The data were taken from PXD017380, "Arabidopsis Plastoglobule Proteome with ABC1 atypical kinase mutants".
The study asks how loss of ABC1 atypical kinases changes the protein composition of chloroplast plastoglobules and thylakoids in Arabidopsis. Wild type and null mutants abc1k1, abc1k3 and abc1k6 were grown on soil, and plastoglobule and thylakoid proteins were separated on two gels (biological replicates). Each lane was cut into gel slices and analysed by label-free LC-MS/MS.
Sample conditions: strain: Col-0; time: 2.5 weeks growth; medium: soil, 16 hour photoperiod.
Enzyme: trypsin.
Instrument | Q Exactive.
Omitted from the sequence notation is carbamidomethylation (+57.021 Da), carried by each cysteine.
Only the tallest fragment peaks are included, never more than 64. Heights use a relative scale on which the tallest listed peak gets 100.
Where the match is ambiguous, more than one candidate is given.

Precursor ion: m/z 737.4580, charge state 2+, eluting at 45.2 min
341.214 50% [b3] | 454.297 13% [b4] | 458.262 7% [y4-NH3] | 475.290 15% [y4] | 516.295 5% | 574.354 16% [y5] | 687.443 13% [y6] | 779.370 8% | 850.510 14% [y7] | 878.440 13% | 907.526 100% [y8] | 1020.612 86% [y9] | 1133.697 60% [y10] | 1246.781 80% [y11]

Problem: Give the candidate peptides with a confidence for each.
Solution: VQLLLGYLVQSIK (prob. 0.99)

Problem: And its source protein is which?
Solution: Alternative NAD(P)H-ubiquinone oxidoreductase C1, chloroplastic/mitochondrial (NDC1, Q8GXR9), residues 304 to 316 (other genes whose proteins hold it: 1).